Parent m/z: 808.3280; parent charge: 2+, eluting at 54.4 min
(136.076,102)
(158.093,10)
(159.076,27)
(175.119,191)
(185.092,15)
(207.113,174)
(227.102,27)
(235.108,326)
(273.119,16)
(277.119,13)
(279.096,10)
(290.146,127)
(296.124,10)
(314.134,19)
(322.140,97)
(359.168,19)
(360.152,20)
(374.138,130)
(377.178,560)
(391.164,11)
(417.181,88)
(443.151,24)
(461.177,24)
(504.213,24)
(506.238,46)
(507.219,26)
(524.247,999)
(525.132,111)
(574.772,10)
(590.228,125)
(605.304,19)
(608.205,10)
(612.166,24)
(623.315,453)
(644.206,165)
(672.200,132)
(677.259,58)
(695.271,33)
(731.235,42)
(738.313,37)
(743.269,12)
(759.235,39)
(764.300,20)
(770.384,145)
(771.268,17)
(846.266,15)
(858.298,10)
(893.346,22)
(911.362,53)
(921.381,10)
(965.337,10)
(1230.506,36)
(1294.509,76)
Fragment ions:
y(1) +R 175.119
y(2) +D 290.146
y(3) +S 377.178
y(4) +F 524.247
y(5) +V 623.315
y(6) +F 770.384
y(7) +C[+47.9847] 921.381
y(10) +PEM[+15.9949] 1294.509
b(2) +YA 235.108
b(3) +S 322.140
b(6) +PEM[+15.9949] 695.271
b(7) +C[+47.9847] 846.266
y(1)-NH3 158.093
y(2)-NH3 273.119
y(3)-H2O 359.168
y(3)-NH3 360.152
y(4)-H2O 506.238
y(4)-NH3 507.219
y(5)-H2O 605.304
y(9)-H2O++ 590.228
y(10)-CH4SO 1230.506
b(6)-H2O 677.259
a(2) 207.113
internal AS 159.076
internal SP 185.092
internal PE 227.102
internal SPE-H2O 296.124
internal SPE 314.134
internal PEM[+15.9949] 374.138
internal PEM[+15.9949]C[+47.9847] 525.132
internal PEM[+15.9949]C[+47.9847]F 672.200
internal PEM[+15.9949]C[+47.9847]FV 771.268
Imm-Y 136.076
Call: YASPEM[+15.9949]C[+47.9847]FVFSDR
Certainty: 90%
Mods: oxidation on M6 and trioxidation on C7; Chemical formula: C69H98N16O25S2; Monoisotopic mass: 1614.6330 Da; Mass error: +5.2 ppm; Matched intensity: 87%; Bond coverage: 9 of 12; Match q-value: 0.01; From protein: Adenylosuccinate lyase (ADSL, P30566); Residues: 21-33; Taxon: Homo sapiens; Measured neutral mass: 1614.641 Da; Residues whose order the peaks leave open: Y1-A2, P4-M6

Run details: Taxon: Homo sapiens. Proteins were digested with trypsin. The fragmentation method was HCD, and the measurements were made on Q Exactive.